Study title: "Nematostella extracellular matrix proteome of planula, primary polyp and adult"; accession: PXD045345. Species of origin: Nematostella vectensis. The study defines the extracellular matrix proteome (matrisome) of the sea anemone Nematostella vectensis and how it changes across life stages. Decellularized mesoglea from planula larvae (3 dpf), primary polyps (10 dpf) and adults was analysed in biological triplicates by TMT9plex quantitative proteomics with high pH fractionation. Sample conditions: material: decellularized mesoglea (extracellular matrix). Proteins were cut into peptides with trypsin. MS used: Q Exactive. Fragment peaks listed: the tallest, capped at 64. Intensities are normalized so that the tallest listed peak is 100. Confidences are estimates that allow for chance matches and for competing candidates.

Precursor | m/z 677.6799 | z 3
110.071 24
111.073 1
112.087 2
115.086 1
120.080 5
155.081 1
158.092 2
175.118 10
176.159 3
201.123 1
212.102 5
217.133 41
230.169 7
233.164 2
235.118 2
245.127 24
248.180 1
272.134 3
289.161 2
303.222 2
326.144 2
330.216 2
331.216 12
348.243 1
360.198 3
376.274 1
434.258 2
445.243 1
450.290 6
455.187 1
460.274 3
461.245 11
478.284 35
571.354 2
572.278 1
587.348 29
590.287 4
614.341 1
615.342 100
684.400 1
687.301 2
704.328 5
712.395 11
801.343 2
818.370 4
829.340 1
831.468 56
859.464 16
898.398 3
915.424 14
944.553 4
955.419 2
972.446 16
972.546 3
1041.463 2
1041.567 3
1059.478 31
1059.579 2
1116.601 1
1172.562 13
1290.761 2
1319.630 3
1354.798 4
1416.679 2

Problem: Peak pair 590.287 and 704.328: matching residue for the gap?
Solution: The observed gap, 114.041, agrees with the residue mass of asparagine (N), 114.043.

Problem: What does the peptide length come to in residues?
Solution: 16 residues in total.

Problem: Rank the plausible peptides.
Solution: {"[+229.1629]-TFHPFISGPNNETANR": "99%"}

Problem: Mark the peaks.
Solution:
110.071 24 imm H
111.073 1 imm H M+1
112.087 2 imm R-NH3
115.086 1 ?
120.080 5 imm F
155.081 1 internal GP
158.092 2 y1-NH3
175.118 10 y1
176.159 3 ?
201.123 1 internal IS
212.102 5 internal PN
217.133 41 internal PF-CO
230.169 7 intact tag
233.164 2 ?
235.118 2 internal HP
245.127 24 internal PF
248.180 1 ?
272.134 3 y2-NH3
289.161 2 y2
303.222 2 a1
326.144 2 internal PNN
330.216 2 ?
331.216 12 b1
348.243 1 ?
360.198 3 y3
376.274 1 ?
434.258 2 ?
445.243 1 internal PFIS
450.290 6 a2
455.187 1 internal PNNE
460.274 3 b2-H2O
461.245 11 y4
478.284 35 b2
571.354 2 ?
572.278 1 y5-H2O
587.348 29 a3
590.287 4 y5
614.341 1 ?
615.342 100 b3
684.400 1 a4
687.301 2 y6-NH3
704.328 5 y6
712.395 11 b4
801.343 2 y7-NH3
818.370 4 y7
829.340 1 ?
831.468 56 a5
859.464 16 b5
898.398 3 y8-NH3
915.424 14 y8
944.553 4 a6
955.419 2 y9-NH3
972.446 16 y9
972.546 3 b6
1041.463 2 y10-H2O
1041.567 3 b7-H2O
1059.478 31 y10
1059.579 2 b7
1116.601 1 b8
1172.562 13 y11
1290.761 2 ?
1319.630 3 y12
1354.798 4 ?
1416.679 2 y13